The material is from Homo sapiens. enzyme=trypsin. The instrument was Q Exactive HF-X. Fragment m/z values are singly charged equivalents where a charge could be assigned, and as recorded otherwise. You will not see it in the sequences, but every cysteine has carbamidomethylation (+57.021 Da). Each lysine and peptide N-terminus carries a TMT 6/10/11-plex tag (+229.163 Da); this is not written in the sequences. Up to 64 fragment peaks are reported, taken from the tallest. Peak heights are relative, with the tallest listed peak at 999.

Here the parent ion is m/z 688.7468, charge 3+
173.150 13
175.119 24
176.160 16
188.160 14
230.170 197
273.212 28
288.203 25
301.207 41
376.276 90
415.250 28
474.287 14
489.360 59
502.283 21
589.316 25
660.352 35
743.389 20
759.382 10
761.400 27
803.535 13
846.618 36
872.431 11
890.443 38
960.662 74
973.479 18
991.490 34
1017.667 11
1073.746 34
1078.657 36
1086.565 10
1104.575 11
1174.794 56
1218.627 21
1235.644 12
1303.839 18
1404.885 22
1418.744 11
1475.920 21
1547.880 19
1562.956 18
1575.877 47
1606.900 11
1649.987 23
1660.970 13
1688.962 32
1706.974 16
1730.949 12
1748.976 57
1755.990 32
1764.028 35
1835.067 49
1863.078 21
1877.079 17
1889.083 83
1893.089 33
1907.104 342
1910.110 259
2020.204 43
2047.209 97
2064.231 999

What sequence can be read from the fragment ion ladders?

The precursor appears at m/z 688.7468 with charge 3+; its neutral mass is 2063.219 Da.

The y series is read from the C-terminus and starts from water plus a proton (19.018):
y1 376.276: +357.258 = K(+229.16)
y2 489.360: +113.084 = L/I
y3 846.618: +357.258 = K(+229.16)
y4 960.662: +114.044 = N
y5 1073.746: +113.084 = L/I
y6 1174.794: +101.048 = T
y7 1303.839: +129.045 = E
y8 1404.885: +101.046 = T
y9 1475.920: +71.035 = A
y10 1562.956: +87.036 = S
y11 1649.987: +87.031 = S
y12 1764.028: +114.041 = N
From the final y ion to the whole peptide (MH+): 300.20 = A with the terminal +229.16

We read the b series from the N-terminus, starting from a proton (1.007):
b1 301.207: +300.200 = A with the terminal +229.16
b2 415.250: +114.043 = N
b3 502.283: +87.033 = S
b4 589.316: +87.033 = S
b5 660.352: +71.036 = A
b6 761.400: +101.048 = T
b7 890.443: +129.043 = E
b8 991.490: +101.047 = T
b9 1104.575: +113.085 = L/I
b10 1218.627: +114.052 = N
b11 1575.877: +357.250 = K(+229.16)
b12 1688.962: +113.085 = L/I
Remainder from the last b ion to MH+ minus water: 357.25 = K(+229.16)

So the match is ANSSATETINKLK, and its mass works out to 2063.220 Da. The masses do not tell L from I, so that choice is not read from the ladders.

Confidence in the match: 99%
Fragment annotation:
230.17 cleaved tag
273.21 a1
301.21 b1
376.28 y1
415.25 b2
474.29 a3
489.36 y2
502.28 b3
589.32 b4
660.35 b5
743.39 b6-H2O
761.40 b6
846.62 y3
872.43 b7-H2O
890.44 b7
960.66 y4
973.48 b8-H2O
991.49 b8
1073.75 y5
1086.57 b9-H2O
1104.58 b9
1174.79 y6
1218.63 b10
1303.84 y7
1404.89 y8
1475.92 y9
1547.88 a11
1562.96 y10
1575.88 b11
1649.99 y11
1660.97 a12
1688.96 b12
1764.03 y12
2064.23 p